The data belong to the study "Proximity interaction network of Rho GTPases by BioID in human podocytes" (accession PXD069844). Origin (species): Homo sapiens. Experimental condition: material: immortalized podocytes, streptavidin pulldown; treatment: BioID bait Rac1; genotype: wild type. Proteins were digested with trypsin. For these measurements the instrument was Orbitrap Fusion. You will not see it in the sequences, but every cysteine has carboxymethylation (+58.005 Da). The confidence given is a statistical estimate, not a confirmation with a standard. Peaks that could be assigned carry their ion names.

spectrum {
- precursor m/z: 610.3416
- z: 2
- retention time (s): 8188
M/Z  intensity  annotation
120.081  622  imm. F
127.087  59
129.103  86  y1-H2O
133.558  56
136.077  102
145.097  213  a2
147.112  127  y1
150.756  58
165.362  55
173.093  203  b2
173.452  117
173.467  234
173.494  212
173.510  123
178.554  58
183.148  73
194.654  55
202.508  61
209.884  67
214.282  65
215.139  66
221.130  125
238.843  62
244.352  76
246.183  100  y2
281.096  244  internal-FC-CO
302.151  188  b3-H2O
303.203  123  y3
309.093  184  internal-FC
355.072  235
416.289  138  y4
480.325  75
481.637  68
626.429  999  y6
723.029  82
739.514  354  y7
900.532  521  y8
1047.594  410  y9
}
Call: ATFCLPILGVK - secure
PTMs: only the fixed ones
Calculated mass: 1218.6682 Da
Precursor error: +0.3 ppm
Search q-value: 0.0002
Protein: Ribosome biogenesis protein NSA2 homolog (NSA2, O95478)
Residues: 190-200
Taxon: Homo sapiens
Observed mass: 1218.669 Da
Order not shown by the fragments: A1-T2, P6-I7